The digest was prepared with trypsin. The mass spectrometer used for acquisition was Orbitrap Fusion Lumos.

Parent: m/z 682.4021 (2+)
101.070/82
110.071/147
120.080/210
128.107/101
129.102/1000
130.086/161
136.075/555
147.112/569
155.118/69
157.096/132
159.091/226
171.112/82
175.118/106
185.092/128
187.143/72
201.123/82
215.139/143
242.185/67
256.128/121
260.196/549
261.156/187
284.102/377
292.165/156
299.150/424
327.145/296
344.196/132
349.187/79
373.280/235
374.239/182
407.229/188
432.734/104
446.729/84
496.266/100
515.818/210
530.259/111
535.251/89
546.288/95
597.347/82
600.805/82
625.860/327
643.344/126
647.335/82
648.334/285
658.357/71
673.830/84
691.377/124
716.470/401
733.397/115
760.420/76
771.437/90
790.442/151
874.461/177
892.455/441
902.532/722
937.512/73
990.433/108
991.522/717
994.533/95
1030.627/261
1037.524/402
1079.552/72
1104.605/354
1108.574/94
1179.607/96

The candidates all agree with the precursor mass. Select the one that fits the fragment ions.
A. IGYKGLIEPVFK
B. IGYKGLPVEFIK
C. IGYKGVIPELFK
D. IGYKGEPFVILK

D

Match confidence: confident, 99%
Identified fragments:
immonium F 120.080
y1-H2O 129.102
y1-NH3 130.086
immonium Y 136.075
y1 147.112
b2 171.112
y2-H2O 242.185
y2 260.196
internal-YK 292.165
internal-PFV 344.196
internal-GYK 349.187
y3 373.280
b8(2+) 446.729
b9(2+) 496.266
y9(2+) 515.818
y10(2+) 597.347
y11(2+) 625.860
b6 648.334
y6 716.470
b8 892.455
y8 902.532
b9 991.522
y9 1030.627
b10 1104.605
Further peaks fit a co-eluting peptide: SPANGFVGNLPYK (2+), giving b2 185.092, b3 256.128, y3 407.229, y6 691.377, y7 790.442, y8 937.512, y9 994.533, y10 1108.574, y11 1179.607